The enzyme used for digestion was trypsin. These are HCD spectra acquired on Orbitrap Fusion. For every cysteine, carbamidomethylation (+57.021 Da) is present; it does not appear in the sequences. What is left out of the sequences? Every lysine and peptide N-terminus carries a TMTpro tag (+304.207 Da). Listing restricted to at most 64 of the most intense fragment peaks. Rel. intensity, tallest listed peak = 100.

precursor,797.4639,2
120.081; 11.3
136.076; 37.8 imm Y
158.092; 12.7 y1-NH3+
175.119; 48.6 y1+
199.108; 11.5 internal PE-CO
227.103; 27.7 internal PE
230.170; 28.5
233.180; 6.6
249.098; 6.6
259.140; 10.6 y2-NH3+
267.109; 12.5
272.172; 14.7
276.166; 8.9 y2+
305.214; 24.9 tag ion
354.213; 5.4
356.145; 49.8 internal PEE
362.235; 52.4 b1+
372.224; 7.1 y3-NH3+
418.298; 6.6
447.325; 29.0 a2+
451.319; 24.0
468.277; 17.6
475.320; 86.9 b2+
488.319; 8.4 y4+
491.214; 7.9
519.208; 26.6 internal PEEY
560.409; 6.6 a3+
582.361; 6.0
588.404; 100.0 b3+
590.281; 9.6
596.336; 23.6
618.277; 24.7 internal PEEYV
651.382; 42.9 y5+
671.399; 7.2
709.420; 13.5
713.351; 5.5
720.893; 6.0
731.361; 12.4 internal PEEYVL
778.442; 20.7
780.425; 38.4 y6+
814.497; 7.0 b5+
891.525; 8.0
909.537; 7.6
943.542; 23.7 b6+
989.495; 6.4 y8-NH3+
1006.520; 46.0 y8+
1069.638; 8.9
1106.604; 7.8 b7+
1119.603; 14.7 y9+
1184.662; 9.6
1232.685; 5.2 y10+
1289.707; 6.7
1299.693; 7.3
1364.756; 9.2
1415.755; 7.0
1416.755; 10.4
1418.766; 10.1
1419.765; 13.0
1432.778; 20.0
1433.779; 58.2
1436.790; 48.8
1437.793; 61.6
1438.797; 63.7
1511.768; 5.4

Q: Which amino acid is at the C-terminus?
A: Residue: arginine (R).

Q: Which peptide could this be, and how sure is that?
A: GIIPEEYVLTR [99%]

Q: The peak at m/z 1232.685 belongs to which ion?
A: The peak at m/z 1232.685 is y10+: the last 10 residues (IIPEEYVLTR), charge 1+.

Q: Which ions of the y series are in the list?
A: y1, y2, y4, y5, y6, y8, y9 and y10.

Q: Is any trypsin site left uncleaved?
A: None.